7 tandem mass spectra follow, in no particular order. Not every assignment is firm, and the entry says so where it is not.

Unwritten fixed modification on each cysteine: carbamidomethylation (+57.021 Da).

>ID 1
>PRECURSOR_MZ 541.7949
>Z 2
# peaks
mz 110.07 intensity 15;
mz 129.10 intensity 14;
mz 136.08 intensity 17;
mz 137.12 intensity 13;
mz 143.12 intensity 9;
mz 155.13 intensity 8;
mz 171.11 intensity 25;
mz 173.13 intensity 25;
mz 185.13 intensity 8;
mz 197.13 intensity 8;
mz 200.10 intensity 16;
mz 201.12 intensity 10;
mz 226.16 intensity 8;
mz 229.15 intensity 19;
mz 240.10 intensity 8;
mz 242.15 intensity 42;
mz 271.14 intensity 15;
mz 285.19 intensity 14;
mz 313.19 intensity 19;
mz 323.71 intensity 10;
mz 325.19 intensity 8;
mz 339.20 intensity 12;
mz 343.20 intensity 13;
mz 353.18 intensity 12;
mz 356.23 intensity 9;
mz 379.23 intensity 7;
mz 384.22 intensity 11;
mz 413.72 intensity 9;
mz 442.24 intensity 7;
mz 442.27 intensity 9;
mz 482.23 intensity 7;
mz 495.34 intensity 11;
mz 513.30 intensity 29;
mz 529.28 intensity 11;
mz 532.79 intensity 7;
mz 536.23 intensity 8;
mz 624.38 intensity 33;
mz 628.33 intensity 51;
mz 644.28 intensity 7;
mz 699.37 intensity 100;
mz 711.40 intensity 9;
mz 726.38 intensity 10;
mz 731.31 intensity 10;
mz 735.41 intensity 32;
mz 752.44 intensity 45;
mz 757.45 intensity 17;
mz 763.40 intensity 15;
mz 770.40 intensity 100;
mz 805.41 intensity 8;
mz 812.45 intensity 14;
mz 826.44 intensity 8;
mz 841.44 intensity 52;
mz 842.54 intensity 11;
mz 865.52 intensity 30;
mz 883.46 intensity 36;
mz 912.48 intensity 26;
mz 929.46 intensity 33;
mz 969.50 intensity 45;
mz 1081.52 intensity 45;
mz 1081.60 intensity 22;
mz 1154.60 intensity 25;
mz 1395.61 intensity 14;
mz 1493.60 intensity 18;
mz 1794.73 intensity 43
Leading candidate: LGAAAADAVTGR[Label:13C(6)15N(4)]
P(correct): 99%
Theoretical neutral mass: 1081.5755 Da | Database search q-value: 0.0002
Explained peaks:
* 143.12 = a2
* 171.11 = b2
* 173.13 = internal VT-CO
* 185.13 = y1
* 200.10 = internal GAA
* 201.12 = internal VT
* 242.15 = b3
* 271.14 = internal GAAA
* 285.19 = a4
* 313.19 = b4
* 325.19 = y3-H2O
* 343.20 = y3
* 356.23 = a5
* 384.22 = b5
* 442.27 = y4
* 513.30 = y5
* 532.79 = parent-H2O++
* 628.33 = y6
* 699.37 = y7
* 770.40 = y8
* 841.44 = b10
* 912.48 = y10
* 969.50 = y11

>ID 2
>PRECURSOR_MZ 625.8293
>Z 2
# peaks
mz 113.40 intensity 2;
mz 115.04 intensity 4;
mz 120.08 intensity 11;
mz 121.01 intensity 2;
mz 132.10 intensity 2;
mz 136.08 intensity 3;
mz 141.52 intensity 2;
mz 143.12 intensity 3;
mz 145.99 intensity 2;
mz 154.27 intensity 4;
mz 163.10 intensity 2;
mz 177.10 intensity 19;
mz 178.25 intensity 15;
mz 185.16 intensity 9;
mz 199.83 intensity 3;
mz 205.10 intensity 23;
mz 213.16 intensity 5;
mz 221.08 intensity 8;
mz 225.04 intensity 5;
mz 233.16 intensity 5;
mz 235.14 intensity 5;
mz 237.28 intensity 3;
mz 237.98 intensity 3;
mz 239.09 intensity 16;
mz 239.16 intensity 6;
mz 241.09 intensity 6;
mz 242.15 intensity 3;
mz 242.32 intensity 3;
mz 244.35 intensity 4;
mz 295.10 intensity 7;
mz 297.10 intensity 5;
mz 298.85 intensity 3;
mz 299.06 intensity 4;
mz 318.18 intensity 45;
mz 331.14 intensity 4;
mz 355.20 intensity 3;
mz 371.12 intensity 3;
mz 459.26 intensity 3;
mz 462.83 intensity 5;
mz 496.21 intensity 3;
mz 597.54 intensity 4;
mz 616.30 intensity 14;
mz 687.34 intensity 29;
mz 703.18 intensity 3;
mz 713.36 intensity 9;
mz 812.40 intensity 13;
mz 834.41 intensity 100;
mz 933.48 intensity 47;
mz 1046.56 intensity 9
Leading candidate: GFLVFAGCLMK[Label:13C(6)15N(2)]
P(correct): 99%
Theoretical neutral mass: 1249.6443 Da | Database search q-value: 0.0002
Explained peaks:
* 120.08 = imm. F
* 177.10 = a2
* 185.16 = internal LV-CO
* 205.10 = b2
* 213.16 = internal LV
* 318.18 = b3
* 331.14 = internal GCL
* 616.30 = y5
* 687.34 = y6
* 834.41 = y7
* 933.48 = y8
* 1046.56 = y9

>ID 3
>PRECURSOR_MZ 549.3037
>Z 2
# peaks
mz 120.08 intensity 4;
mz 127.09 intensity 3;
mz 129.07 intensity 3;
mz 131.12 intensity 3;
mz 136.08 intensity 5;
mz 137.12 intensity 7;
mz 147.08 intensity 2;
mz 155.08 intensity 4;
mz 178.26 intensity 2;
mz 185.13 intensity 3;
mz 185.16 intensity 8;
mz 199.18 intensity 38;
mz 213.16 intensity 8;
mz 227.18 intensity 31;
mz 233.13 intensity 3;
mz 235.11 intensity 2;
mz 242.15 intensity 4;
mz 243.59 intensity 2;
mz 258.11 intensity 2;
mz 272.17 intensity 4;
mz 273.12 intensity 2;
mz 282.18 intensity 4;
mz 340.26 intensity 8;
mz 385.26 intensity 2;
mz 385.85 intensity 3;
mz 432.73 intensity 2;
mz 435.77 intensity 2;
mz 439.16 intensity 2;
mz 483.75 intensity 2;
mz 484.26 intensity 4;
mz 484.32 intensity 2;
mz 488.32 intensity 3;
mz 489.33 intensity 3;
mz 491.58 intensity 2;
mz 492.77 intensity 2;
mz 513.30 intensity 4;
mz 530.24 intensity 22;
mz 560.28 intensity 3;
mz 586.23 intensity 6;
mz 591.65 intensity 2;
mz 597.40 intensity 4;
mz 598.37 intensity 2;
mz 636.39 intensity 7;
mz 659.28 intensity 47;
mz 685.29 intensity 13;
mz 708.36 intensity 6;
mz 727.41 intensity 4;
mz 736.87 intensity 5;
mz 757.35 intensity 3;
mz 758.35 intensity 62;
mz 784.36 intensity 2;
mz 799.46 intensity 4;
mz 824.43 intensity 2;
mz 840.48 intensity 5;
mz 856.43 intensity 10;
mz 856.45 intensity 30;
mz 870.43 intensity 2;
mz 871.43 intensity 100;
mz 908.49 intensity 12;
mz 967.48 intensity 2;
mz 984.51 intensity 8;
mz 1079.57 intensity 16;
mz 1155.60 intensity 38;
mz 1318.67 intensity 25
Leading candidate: LIIVEGCQR[Label:13C(6)15N(4)]
P(correct): 99%
Theoretical neutral mass: 1096.5938 Da | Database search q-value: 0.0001
Explained peaks:
* 185.13 = y1
* 185.16 = internal IV-CO
* 199.18 = a2
* 213.16 = internal IV
* 227.18 = b2
* 340.26 = b3
* 483.75 = y8-H2O++
* 492.77 = y8++
* 530.24 = y4
* 659.28 = y5
* 758.35 = y6
* 871.43 = y7
* 967.48 = y8-NH3
* 984.51 = y8

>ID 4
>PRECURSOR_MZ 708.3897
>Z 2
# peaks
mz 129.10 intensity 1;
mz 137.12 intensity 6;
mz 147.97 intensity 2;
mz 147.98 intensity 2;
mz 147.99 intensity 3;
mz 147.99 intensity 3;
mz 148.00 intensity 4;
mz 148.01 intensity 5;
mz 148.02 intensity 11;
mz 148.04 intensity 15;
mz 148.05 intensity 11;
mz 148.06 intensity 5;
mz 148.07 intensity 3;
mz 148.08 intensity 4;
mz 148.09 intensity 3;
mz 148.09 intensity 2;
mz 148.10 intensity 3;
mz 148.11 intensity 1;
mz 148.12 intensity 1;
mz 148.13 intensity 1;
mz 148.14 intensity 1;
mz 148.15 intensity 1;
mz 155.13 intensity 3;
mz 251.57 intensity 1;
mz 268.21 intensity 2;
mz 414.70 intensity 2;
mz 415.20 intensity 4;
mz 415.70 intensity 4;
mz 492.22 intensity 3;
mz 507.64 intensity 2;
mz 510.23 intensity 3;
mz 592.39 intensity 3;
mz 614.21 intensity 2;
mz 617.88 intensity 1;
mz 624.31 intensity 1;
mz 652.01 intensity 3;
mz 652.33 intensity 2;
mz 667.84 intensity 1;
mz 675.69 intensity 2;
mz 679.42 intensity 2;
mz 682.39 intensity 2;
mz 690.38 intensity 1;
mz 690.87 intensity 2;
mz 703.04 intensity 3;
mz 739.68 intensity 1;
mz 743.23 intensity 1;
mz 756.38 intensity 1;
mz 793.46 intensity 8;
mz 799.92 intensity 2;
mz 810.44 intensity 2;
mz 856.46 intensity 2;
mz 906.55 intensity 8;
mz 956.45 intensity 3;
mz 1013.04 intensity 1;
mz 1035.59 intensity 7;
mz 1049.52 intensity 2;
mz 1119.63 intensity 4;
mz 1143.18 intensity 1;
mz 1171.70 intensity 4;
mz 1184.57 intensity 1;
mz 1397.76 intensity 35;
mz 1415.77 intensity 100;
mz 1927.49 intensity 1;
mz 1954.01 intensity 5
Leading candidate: EDK[Label:13C(6)15N(2)]EINSPNLLK[Label:13C(6)15N(2)]
P(correct): 90%
Theoretical neutral mass: 1414.7639 Da | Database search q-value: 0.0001
Explained peaks:
* 137.12 = y1-H2O
* 155.13 = y1
* 268.21 = y2
* 492.22 = b4-H2O
* 510.23 = b4
* 592.39 = y5
* 679.42 = y6
* 793.46 = y7
* 906.55 = y8
* 1035.59 = y9
* 1171.70 = y10
* 1415.77 = parent

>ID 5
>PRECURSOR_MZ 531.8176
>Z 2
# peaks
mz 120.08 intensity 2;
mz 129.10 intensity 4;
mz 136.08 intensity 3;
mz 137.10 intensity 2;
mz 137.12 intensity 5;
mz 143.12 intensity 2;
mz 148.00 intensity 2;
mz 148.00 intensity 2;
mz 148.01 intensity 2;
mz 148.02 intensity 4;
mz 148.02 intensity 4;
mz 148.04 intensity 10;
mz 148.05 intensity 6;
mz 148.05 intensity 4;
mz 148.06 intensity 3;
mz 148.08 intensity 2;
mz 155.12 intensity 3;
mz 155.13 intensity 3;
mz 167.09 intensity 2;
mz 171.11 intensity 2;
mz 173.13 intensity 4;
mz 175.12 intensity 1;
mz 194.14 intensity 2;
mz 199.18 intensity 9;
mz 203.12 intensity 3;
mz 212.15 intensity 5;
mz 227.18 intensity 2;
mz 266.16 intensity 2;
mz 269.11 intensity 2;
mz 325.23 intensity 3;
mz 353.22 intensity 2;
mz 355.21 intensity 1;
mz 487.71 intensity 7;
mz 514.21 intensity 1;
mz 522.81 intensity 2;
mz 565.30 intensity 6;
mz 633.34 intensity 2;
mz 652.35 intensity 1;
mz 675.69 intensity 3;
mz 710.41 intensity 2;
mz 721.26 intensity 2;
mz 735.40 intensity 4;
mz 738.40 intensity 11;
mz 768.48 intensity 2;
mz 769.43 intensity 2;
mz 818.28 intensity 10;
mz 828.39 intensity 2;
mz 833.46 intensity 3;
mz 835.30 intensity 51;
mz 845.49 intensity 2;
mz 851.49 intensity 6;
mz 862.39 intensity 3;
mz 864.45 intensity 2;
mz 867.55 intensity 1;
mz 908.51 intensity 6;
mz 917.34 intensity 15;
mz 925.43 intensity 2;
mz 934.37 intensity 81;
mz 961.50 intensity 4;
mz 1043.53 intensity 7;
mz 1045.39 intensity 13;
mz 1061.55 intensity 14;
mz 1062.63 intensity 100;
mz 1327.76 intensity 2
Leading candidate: unidentified

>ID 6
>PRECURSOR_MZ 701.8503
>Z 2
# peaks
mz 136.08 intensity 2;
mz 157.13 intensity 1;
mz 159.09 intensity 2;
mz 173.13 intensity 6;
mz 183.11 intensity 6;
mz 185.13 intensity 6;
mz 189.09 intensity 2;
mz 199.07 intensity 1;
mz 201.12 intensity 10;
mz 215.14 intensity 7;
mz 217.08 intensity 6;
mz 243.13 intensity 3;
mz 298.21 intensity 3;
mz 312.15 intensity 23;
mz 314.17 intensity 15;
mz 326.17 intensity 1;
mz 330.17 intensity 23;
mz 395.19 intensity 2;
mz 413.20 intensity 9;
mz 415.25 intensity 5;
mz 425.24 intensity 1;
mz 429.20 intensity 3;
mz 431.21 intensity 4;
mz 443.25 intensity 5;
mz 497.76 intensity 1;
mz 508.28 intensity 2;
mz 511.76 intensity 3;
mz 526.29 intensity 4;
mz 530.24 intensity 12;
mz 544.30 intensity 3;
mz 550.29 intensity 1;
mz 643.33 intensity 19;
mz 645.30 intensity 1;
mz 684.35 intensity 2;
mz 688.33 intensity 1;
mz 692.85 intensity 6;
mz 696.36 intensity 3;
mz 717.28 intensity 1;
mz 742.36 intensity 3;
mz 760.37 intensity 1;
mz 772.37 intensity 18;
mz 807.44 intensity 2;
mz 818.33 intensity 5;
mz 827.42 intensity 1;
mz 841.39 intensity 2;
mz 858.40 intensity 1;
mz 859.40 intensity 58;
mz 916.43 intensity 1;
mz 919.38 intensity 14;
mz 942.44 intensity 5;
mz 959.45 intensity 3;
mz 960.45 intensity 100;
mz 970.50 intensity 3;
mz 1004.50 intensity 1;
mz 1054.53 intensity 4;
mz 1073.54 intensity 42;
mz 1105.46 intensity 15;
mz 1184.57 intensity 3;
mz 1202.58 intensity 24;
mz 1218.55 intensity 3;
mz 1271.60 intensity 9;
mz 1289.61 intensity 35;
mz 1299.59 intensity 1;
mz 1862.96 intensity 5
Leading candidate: ISELTSELTDER[Label:13C(6)15N(4)]
P(correct): 99%
Theoretical neutral mass: 1401.6863 Da | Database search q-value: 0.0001
Explained peaks:
* 173.13 = a2
* 183.11 = b2-H2O
* 185.13 = y1
* 189.09 = internal TS
* 199.07 = internal SE-H2O
* 201.12 = b2
* 215.14 = internal LT
* 217.08 = internal SE
* 243.13 = internal EL
* 312.15 = b3-H2O
* 314.17 = y2
* 330.17 = b3
* 415.25 = a4
* 425.24 = b4-H2O
* 429.20 = y3
* 431.21 = internal SELT
* 443.25 = b4
* 526.29 = b5-H2O
* 530.24 = y4
* 544.30 = b5
* 643.33 = y5
* 645.30 = y11++
* 692.85 = parent-H2O++
* 742.36 = b7-H2O
* 760.37 = b7
* 772.37 = y6
* 841.39 = y7-H2O
* 859.40 = y7
* 942.44 = y8-H2O
* 960.45 = y8
* 1073.54 = y9
* 1184.57 = y10-H2O
* 1202.58 = y10
* 1271.60 = y11-H2O
* 1289.61 = y11

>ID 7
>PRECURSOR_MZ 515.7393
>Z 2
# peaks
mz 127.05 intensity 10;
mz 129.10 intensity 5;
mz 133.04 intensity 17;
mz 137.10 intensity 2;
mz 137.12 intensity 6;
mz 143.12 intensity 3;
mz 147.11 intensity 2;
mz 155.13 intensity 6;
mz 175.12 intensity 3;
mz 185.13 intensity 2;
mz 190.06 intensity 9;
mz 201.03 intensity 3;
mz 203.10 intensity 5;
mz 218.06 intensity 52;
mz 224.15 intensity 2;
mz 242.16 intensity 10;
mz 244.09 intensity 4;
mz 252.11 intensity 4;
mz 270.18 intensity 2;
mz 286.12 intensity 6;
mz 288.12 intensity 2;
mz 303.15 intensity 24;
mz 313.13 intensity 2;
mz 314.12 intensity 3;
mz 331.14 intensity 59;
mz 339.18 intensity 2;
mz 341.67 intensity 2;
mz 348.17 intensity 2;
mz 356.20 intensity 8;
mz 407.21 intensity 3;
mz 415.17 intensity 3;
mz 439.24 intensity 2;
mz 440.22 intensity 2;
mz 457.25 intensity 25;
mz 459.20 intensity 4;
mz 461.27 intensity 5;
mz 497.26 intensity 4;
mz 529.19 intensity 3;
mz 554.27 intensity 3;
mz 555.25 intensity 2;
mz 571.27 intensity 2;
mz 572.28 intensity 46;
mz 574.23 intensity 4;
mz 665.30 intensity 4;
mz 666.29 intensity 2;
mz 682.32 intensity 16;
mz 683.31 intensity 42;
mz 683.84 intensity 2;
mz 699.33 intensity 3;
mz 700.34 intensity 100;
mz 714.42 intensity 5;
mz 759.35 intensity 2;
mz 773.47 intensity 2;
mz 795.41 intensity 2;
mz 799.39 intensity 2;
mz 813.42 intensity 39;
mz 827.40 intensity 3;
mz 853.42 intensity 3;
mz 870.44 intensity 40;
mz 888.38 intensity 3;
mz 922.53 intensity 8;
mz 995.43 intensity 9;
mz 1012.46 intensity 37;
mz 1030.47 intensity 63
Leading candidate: CGIQDTNSK[Label:13C(6)15N(2)]
P(correct): 99%
Theoretical neutral mass: 1029.4641 Da | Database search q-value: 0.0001
Explained peaks:
* 133.04 = a1
* 137.12 = y1-H2O
* 155.13 = y1
* 190.06 = a2
* 218.06 = b2
* 224.15 = y2-H2O
* 242.16 = y2
* 244.09 = internal QD
* 303.15 = a3
* 313.13 = b3-H2O
* 331.14 = b3
* 339.18 = y3-NH3
* 341.67 = y6-H2O++
* 356.20 = y3
* 407.21 = y7++
* 439.24 = y4-H2O
* 440.22 = y4-NH3
* 457.25 = y4
* 459.20 = b4
* 554.27 = y5-H2O
* 555.25 = y5-NH3
* 572.28 = y5
* 574.23 = b5
* 682.32 = y6-H2O
* 683.31 = y6-NH3
* 700.34 = y6
* 795.41 = y7-H2O
* 813.42 = y7
* 853.42 = y8-NH3
* 870.44 = y8
* 1030.47 = parent

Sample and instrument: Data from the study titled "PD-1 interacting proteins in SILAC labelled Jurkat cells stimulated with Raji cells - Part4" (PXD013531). Organism of origin: Homo sapiens. Proteins were proteolysed with trypsin. The instrument was Orbitrap Fusion Lumos. Charge deconvolution was applied to those fragments whose charge was readable.